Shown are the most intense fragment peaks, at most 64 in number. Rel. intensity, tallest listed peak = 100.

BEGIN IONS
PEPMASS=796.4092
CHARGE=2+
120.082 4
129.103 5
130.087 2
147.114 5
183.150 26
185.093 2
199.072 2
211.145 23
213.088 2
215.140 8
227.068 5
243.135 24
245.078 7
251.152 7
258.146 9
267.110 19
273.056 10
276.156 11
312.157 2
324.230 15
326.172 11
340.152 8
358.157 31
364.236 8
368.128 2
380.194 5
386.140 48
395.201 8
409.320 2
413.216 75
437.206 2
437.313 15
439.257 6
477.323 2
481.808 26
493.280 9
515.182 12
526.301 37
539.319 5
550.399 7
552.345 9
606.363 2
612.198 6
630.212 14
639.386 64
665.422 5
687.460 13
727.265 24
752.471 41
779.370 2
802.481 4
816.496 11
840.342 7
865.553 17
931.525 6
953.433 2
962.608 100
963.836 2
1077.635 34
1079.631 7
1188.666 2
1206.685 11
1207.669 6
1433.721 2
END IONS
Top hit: C[Pyro-carbamidomethyl]ELEDPLILIHEK - 75%
Peak assignments:
962.608 → y8
413.216 → y3
639.386 → y5
386.140 → b3
752.471 → y6
526.301 → y4
1077.635 → y9
481.808 → y8++
183.150 → internal PL-CO
243.135 → internal EL
727.265 → b6
211.145 → internal PL
267.110 → internal HE
865.553 → y7
437.313 → internal PLIL
324.230 → internal PLI
630.212 → b5
687.460 → internal PLILIH
515.182 → b4
1206.685 → y10
326.172 → internal DPL
276.156 → y2
273.056 → b2
258.146 → y2-H2O
493.280 → internal LIHE
395.201 → y3-H2O
215.140 → internal EL-CO
364.236 → internal LIH
251.152 → internal IH
245.078 → internal ED
840.342 → b7
550.399 → internal PLILI
612.198 → b5-H2O
439.257 → internal DPLI
539.319 → y9++
227.068 → internal ED-H2O
147.114 → y1
129.103 → y1-H2O
380.194 → internal IHE
185.093 → internal DP-CO
213.088 → internal DP
368.128 → b3-H2O
130.087 → y1-NH3
1188.666 → y10-H2O
477.323 → internal ILIH
953.433 → b8

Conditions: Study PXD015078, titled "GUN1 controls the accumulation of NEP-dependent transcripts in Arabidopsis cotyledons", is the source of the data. Sample: Arabidopsis thaliana. Sample details: strain: Col-0; genotype: wild type; material: seedlings (cotyledons); treatment: lincomycin; time: 6 days after sowing; extract: soluble protein fraction. Protease used: trypsin. MS used: Q Exactive.